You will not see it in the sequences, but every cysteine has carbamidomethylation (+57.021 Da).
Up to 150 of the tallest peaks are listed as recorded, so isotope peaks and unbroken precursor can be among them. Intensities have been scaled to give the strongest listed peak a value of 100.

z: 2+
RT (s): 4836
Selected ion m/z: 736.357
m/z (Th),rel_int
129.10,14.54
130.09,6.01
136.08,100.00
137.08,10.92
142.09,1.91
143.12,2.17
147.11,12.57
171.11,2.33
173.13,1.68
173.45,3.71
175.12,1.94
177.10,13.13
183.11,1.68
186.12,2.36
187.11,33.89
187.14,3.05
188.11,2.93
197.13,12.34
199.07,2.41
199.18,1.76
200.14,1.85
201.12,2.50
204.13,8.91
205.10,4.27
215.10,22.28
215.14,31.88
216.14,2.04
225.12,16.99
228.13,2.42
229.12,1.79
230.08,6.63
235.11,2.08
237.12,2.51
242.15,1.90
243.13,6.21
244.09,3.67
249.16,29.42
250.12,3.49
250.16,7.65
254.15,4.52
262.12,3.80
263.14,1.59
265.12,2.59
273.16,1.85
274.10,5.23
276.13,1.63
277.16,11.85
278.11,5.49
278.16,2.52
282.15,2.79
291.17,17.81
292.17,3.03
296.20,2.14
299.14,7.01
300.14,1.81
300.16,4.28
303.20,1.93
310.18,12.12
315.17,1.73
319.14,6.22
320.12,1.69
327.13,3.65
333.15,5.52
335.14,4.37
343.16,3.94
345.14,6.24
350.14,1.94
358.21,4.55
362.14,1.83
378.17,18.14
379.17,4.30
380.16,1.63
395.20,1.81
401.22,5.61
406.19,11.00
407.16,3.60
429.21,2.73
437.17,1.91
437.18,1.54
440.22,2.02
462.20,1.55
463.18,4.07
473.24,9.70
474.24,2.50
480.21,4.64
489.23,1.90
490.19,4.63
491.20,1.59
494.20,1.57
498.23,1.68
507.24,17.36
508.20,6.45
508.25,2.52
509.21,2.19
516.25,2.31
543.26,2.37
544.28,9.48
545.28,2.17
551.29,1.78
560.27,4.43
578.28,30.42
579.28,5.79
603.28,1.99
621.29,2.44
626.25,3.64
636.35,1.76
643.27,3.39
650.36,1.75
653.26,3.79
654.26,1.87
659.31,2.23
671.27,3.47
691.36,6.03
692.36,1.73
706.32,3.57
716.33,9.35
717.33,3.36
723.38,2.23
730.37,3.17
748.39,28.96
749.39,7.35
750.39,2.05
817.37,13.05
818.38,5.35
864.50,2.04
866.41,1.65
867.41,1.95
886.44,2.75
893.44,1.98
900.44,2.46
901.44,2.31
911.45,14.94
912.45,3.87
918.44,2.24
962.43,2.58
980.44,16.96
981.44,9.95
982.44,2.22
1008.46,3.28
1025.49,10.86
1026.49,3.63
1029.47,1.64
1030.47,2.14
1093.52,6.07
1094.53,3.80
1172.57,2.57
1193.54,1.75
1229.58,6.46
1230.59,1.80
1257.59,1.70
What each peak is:
  147.11 y(1) +K
  204.13 y(2) +G
  291.17 y(3) +S
  406.19 y(4) +D
  507.24 y(5) +T
  578.28 y(6) +A
  691.36 y(7) +I
  748.39 y(8) +G
  911.45 y(9) +Y
  1025.49 y(10) +N
  1172.57 y(11) +F
  1229.58 y(12) +G
  243.13 b(2) +EL
  300.16 b(3) +G
  129.10 y(1)-H2O
  130.09 y(1)-NH3
  186.12 y(2)-H2O
  187.11 y(2)-NH3
  273.16 y(3)-H2O
  489.23 y(5)-H2O
  560.27 y(6)-H2O
  730.37 y(8)-H2O
  893.44 y(9)-H2O
  1008.46 y(10)-NH3
  225.12 b(2)-H2O
  282.15 b(3)-H2O
  429.21 b(4)-H2O
  543.26 b(5)-H2O
  706.32 b(6)-H2O
  215.14 a(2)
  143.12 int LG-CO
  171.11 int LG
  177.10 int GF-CO
  205.10 int GF
  242.15 int GIA
  250.12 int NY-CO
  262.12 int FN
  278.11 int NY
  319.14 int GFN
  335.14 int NYG
  136.08 immonium Y
  137.08 immonium Y iso1
  188.11 y(2)-NH3 iso1
  216.14 a(2) iso1
  292.17 y(3) iso1
  508.25 y(5) iso1
  579.28 y(6) iso1
  692.36 y(7) iso1
  749.39 y(8) iso1
  750.39 y(8) iso2
  912.45 y(9) iso1
  1026.49 y(10) iso1
  1230.59 y(12) iso1
Peptide: ELGFNYGIATDSGK, probability 99%
PTMs: none | Chemical formula: C65H98N16O23 | Explained intensity: 55% | Cleavages seen: 12 of 13 | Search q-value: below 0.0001 | Measured neutral mass: 1470.699 Da | Stretches of unproven order: E1-L2
Looks chimeric with: DVYLYTGDAYYK, charge 2, m/z 735.84; its peaks: b(2) 215.10, y(2) 310.18, b(3) 378.17, y(3) 473.24, y(4) 544.28, y(5) 659.31, y(6) 716.33, y(7) 817.37, y(8) 980.44, y(9) 1093.52

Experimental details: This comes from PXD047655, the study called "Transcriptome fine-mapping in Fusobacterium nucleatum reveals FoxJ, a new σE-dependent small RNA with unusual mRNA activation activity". Origin (species): Fusobacterium nucleatum subsp. nucleatum ATCC 23726. The peptides result from digestion with trypsin. Spectra were acquired by HCD fragmentation; the instrument was Orbitrap Fusion.